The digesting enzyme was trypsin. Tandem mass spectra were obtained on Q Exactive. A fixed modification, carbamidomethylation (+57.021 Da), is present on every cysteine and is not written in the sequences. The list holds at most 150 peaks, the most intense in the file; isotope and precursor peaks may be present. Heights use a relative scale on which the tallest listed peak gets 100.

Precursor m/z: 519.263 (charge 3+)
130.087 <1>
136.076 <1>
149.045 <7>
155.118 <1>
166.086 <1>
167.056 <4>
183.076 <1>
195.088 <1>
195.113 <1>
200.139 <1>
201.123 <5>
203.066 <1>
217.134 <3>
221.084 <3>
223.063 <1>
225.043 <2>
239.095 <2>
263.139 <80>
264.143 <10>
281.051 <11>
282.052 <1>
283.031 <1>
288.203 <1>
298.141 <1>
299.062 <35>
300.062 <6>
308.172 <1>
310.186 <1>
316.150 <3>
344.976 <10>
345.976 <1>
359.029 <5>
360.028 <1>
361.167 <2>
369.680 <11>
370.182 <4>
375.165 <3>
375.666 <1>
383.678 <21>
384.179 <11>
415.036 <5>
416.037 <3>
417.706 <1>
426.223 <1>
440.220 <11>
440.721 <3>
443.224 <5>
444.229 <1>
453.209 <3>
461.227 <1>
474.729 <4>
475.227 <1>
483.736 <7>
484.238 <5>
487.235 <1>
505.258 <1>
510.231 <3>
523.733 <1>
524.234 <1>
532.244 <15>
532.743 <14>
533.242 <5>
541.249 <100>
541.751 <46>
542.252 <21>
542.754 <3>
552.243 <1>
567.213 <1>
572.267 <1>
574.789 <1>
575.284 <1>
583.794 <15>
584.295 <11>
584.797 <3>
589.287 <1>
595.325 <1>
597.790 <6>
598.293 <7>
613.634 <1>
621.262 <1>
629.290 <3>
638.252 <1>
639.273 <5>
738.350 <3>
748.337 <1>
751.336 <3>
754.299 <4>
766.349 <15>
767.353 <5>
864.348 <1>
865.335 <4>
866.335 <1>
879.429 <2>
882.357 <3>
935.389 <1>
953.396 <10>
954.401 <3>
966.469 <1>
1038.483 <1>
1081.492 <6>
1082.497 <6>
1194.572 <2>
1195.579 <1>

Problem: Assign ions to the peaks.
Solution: 166.086 [y1+ +F]; 263.139 [y2+ +P]; 200.139 [b2+ +KA]; 443.224 [b4+ +QD]; 572.267 [b5+ +E]; 629.290 [b6+ +G]; 766.349 [b7+ +H]; 383.678 [b7++]; 879.429 [b8+ +L]; 440.220 [b8++]; 966.469 [b9+ +S]; 483.736 [b9++]; 1081.492 [b10+ +D]; 541.249 [b10++]; 1194.572 [b11+ +I]; 597.790 [b11++]; 310.186 [b3-H2O+]; 748.337 [b7-H2O+]; 375.165 [b7-NH3++]; 474.729 [b9-H2O++]; 532.244 [b10-H2O++]; 738.350 [a7+]; 195.088 [int GH]; 201.123 [int LS]; 203.066 [int SD]; 298.141 [int LSD-H2O]; 308.172 [int GHL]; 316.150 [int LSD]; 453.209 [int HLSD]; 264.143 [y2+ isotope]; 375.666 [b7-NH3++ isotope]; 384.179 [b7++ isotope]; 440.721 [b8++ isotope]; 444.229 [b4+ isotope]; 475.227 [b9-H2O++ isotope]; 484.238 [b9++ isotope]; 532.743 [b10-H2O++ isotope]; 533.242 [b10-H2O++ 2nd isotope]; 541.751 [b10++ isotope]; 542.252 [b10++ 2nd isotope]; 542.754 [b10++ 3rd isotope]; 598.293 [b11++ isotope]; 767.353 [b7+ isotope]; 1082.497 [b10+ isotope]; 1195.579 [b11+ isotope]

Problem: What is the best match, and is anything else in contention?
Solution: KAQDEGHLSDIVPF (99%)